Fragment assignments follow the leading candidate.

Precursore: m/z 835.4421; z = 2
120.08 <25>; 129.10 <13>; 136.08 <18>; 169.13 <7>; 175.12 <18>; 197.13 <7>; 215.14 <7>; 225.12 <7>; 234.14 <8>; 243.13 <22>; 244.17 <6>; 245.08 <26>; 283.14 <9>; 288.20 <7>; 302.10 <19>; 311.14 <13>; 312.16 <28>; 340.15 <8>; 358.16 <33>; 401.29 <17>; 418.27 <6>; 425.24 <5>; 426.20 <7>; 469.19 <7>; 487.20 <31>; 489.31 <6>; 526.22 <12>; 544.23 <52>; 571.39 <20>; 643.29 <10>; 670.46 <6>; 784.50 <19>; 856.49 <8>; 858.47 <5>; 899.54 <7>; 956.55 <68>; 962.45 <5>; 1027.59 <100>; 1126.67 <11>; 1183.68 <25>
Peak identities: [(175.12, "y1"), (288.20, "y2"), (401.29, "y3"), (571.39, "y5"), (670.46, "y6"), (784.50, "y7"), (899.54, "y8"), (956.55, "y9"), (1027.59, "y10"), (1126.67, "y11"), (1183.68, "y12"), (243.13, "b2"), (358.16, "b3"), (487.20, "b4"), (544.23, "b5"), (643.29, "b6"), (225.12, "b2-H2O"), (340.15, "b3-H2O"), (469.19, "b4-H2O"), (526.22, "b5-H2O"), (215.14, "a2"), (245.08, "int(DE)"), (302.10, "int(DEG)")]
Likeliest peptide: [Formyl]-TLDEGVAGDNVGILLR - more likely than not, 70%; T[Formyl]LDEGVAGDNVGILLR - less likely, 15%; something else - less likely, 15%
Measured neutral mass: 1668.870 Da

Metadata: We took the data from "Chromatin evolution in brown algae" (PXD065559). The sample: organism: Undaria pinnatifida; medium: Provasoli enriched seawater; extract: acid-extracted histones, in-gel trypsin digest; method: Orbitrap Astral, data-dependent acquisition. Enzyme: trypsin. Fragmentation mode: HCD.